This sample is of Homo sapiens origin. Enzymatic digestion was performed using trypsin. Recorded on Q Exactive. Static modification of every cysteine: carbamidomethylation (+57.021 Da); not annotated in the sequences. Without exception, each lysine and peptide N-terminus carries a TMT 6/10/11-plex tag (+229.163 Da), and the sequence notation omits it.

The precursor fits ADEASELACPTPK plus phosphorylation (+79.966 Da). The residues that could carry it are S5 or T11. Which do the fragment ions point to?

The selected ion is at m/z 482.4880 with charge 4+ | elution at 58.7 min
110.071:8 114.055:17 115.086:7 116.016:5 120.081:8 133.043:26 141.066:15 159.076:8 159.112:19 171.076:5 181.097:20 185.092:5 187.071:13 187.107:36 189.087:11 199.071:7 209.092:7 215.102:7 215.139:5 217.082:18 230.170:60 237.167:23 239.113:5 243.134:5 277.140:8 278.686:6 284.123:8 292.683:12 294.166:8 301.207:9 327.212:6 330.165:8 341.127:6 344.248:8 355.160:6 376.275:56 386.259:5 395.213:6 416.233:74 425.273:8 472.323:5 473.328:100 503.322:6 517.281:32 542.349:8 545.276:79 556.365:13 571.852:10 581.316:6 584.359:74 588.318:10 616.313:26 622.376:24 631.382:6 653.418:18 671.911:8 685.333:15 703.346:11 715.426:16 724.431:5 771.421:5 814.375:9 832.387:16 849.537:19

Localization to T11 is in line with b5 at 703.346 and b6 at 832.387; localization to S5 is not. The site turns out to be T11: ADEASELACPT(+79.97)PK.

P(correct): 99%
Annotated peaks: y2 (473.328) | b3 (545.276) | b2 (416.233) | intact tag (230.170) | y1 (376.275) | a3 (517.281) | C(cam) immonium (133.043) | b4 (616.313) | y2++ (237.167) | y4-H3PO4 (653.418) | internal-SE (217.082) | b6 (832.387) | internal-AS-H2O (141.066) | b5-H2O (685.333) | y3-H3PO4 (556.365) | b5 (703.346) | internal-SE-CO (189.087) | a4 (588.318) | b1 (301.207) | b6-H2O (814.375) | internal-AS (159.076) | internal-SEL (330.165) | internal-SE-H2O (199.071) | y3-H3PO4++ (278.686) | y4-H3PO4++ (327.212) | internal-EL (243.134) | internal-EL-CO (215.139)